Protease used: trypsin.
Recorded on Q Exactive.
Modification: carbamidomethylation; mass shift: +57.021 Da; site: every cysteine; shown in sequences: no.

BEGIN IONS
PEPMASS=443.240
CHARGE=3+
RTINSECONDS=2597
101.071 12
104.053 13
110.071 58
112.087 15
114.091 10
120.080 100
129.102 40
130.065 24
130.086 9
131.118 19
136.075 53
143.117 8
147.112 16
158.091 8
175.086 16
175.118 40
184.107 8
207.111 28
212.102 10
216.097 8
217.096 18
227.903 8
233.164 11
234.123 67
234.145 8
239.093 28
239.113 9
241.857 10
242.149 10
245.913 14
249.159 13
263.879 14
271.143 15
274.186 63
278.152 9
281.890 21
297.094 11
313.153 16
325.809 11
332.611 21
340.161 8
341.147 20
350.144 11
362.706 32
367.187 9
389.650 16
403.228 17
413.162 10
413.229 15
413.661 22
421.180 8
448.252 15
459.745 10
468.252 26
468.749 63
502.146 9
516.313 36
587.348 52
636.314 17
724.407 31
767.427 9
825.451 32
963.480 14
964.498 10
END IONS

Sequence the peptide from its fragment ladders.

The neutral mass is 1326.698 Da for the 3+ precursor at m/z 443.240.

We read the y series from the C-terminus, starting from water plus a proton (19.018):
y1 175.118: +156.100 = R
y2 274.186: +99.068 = V
y3 403.228: +129.042 = E
y4 516.313: +113.085 = L/I
y5 587.348: +71.035 = A
y6 724.407: +137.059 = H
y7 825.451: +101.044 = T
From the last y ion up to MH+: 502.25 = residues not identified by this step

The steps fix [502.25 Da]THALEVR, where a mass stands for residues that they leave open. Read L as L or I.

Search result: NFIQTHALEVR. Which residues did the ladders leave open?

502.25: NFIQ, 502.254 by calculation
Total: 1326.704 Da calculated, 1326.698 Da from the precursor.

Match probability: 0.99
Peaks accounted for: 175.118 [y1] | 274.186 [y2] | 403.228 [y3] | 516.313 [y4] | 587.348 [y5] | 724.407 [y6] | 362.706 [y6²⁺] | 825.451 [y7] | 413.229 [y7²⁺] | 158.091 [y1-NH3] | 468.252 [y8-H2O²⁺] | 468.749 [y8-NH3²⁺] | 234.123 [a2] | 239.113 [internal TH] | 242.149 [internal IQ] | 101.071 [imm Q] | 110.071 [imm H] | 112.087 [imm R-NH3] | 120.080 [imm F]